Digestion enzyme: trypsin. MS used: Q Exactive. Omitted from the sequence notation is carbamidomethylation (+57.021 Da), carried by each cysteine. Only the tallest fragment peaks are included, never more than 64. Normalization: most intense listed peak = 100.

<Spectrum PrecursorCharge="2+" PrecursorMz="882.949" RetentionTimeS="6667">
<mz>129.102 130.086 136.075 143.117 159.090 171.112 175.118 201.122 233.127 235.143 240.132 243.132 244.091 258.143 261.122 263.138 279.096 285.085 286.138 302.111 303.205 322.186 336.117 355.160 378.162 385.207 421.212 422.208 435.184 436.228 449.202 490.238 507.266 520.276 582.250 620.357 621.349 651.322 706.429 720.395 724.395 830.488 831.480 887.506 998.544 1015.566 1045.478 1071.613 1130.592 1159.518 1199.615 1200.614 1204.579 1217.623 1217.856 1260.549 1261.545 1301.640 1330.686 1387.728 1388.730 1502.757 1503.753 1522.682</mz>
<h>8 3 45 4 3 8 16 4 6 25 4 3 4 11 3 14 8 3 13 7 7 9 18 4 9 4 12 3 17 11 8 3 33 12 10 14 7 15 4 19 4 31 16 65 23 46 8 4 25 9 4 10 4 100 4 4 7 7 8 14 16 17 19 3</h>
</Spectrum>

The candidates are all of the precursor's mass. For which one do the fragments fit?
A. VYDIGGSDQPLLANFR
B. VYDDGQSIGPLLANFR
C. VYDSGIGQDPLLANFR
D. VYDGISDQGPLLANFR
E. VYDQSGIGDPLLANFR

D
b and y ion matches: 11 for A, 11 for B, 11 for C, 14 for D and 10 for E.

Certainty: near certain
Interpreted peaks: {"136.075": "immonium Y", "143.117": "int GI-CO", "171.112": "int GI", "175.118": "y(1)", "201.122": "int IS", "235.143": "a(2)", "240.132": "int GIS-H2O", "244.091": "int DQ", "258.143": "int GIS", "263.138": "b(2)", "279.096": "int YD", "286.138": "int DGI", "322.186": "y(2)", "336.117": "int YDG", "378.162": "b(3)", "435.184": "b(4)", "436.228": "y(3)", "449.202": "int YDGI", "490.238": "y(4)-NH3", "507.266": "y(4)", "830.488": "y(7)", "887.506": "y(8)", "998.544": "y(9)-NH3", "1015.566": "y(9)", "1130.592": "y(10)", "1199.615": "y(11)-H2O", "1217.623": "y(11)", "1387.728": "y(13)", "1388.730": "y(13) 13C", "1502.757": "y(14)", "1503.753": "y(14) 13C"}